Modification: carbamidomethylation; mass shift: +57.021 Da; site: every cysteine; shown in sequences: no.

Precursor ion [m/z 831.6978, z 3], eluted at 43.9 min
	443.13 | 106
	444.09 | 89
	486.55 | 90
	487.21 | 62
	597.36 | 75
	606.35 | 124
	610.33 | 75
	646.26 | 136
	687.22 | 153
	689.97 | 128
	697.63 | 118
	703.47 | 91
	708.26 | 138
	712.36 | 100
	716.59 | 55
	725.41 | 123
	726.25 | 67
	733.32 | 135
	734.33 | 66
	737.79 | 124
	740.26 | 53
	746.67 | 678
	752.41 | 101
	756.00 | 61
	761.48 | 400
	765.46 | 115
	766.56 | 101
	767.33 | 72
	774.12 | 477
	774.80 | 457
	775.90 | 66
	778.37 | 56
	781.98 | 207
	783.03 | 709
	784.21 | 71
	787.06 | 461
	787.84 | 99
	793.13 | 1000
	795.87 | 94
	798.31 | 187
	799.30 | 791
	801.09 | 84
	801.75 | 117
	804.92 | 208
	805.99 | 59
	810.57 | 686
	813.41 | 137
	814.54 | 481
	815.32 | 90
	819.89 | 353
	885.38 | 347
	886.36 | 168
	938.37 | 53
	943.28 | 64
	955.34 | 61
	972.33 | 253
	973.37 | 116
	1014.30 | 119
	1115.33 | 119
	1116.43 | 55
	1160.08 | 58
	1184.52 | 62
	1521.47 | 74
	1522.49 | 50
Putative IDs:
#1 PAAQSEEETATS(ph)PAASPTPQSAER | favoured, 80%
Identified fragments:
687.22,y6
885.38,y8
443.13,y8(2+)
972.33,y9
606.35,y12(2+)
689.97,y13(2+)
740.26,y14(2+)
943.28,b9
1014.30,b10
1115.33,b11
1521.47,b15
761.48,b15(2+)
804.92,b16(2+)
1160.08,b23(2+)
597.36,y12-H2O(2+)
1184.52,b12-H3PO4
712.36,b15-H3PO4(2+)
752.41,b15-H2O(2+)
756.00,b16-H3PO4(2+)
795.87,b16-H2O(2+)
799.30,precursor-H3PO4(3+)
886.36,y8 iso1
973.37,y9 iso1
1116.43,b11 iso1
1522.49,b15 iso1

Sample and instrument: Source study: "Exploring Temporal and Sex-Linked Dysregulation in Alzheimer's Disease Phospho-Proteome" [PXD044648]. Source organism: Mus musculus. Sample conditions: material: hippocampus; time: 9 months of age; extract: TiO2-enriched phosphopeptides. Proteins were cut into peptides with trypsin. The measurements used LTQ Orbitrap Elite as the mass spectrometer and CID for fragmentation. Fragments were measured at unit resolution, so match them within 0.5 m/z.